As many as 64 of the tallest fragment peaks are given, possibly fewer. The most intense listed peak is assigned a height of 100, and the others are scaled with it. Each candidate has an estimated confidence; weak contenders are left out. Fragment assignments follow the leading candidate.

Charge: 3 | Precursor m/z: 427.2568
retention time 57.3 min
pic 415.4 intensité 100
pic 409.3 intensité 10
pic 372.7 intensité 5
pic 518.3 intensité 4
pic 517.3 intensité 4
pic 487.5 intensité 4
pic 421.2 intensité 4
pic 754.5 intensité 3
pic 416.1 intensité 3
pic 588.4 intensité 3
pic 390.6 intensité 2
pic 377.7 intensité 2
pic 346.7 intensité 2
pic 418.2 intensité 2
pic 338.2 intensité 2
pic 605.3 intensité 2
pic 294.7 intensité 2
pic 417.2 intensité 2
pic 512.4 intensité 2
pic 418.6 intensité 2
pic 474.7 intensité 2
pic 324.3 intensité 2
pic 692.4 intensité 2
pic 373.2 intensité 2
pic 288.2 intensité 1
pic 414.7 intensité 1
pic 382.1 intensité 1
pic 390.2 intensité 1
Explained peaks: 346.7 is y6(2+), 372.7 is b5-H2O(2+), 418.2 is b1, 421.2 is prec-H2O(3+), 517.3 is b2, 518.3 is y4, 588.4 is b3, 605.3 is y5, 692.4 is y6
Putative IDs: {"(tmtpro)-IVASSTELR": 0.90}
Modified residues: a TMTpro tag on the N-terminus | Elemental formula: C49[13C]7H99N13[15N]2O18 | Theoretical neutral mass: 1278.7468 Da | Mass error: +1.4 ppm | Bond coverage: 5 of 8 | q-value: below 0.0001

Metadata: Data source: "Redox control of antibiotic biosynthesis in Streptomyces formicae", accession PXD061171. The sample derives from Streptomyces formicae. Experimental condition: material: whole-cell biomass; medium: SFM agar; time: 5 days growth. Digested with trypsin. Instrument: Orbitrap Eclipse; fragmentation: CID. Fragment masses are of low resolution, good to about 0.5 m/z.